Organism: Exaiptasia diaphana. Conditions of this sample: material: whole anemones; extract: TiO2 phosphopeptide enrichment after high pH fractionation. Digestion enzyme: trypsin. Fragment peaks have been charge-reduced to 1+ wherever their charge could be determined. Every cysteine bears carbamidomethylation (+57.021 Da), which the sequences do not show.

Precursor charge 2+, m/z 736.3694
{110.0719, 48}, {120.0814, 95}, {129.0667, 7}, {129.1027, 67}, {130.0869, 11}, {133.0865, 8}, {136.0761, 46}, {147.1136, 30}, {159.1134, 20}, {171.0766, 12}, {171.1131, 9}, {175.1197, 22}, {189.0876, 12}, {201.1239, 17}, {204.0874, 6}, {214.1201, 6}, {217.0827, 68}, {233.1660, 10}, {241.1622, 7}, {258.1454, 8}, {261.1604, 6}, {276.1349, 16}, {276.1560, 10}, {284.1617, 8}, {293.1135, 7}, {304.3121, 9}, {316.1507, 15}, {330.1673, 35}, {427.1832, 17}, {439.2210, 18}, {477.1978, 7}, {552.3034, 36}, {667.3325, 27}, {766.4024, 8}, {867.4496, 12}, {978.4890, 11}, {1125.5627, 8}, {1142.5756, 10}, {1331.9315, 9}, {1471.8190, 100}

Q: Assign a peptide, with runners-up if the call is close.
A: TDIFQTVDLYEK
Estimated probability: 99%

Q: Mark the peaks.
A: 147.11 y1 | 276.16 y2 | 439.22 y3 | 552.30 y4 | 667.33 y5 | 766.40 y6 | 867.45 y7 | 1142.58 y9 | 217.08 b2 | 330.17 b3 | 129.10 y1-18 | 130.09 y1-17 | 258.15 y2-18 | 978.49 y8-17 | 189.09 a2 | 201.12 internal TV | 233.17 internal IF-28 | 261.16 internal IF | 276.13 internal FQ | 293.11 internal YE | 316.15 internal TVD | 120.08 F immonium | 136.08 Y immonium

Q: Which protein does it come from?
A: Transgelin (A0A913WXJ1), residues 103 to 114; number of other genes with the same peptide: 1.

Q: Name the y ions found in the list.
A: y1, y2, y3, y4, y5, y6, y7 and y9.

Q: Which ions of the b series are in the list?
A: b2 and b3.

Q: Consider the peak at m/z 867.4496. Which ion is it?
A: m/z 867.4496: y7, the last 7 residues (TVDLYEK), charge 1+.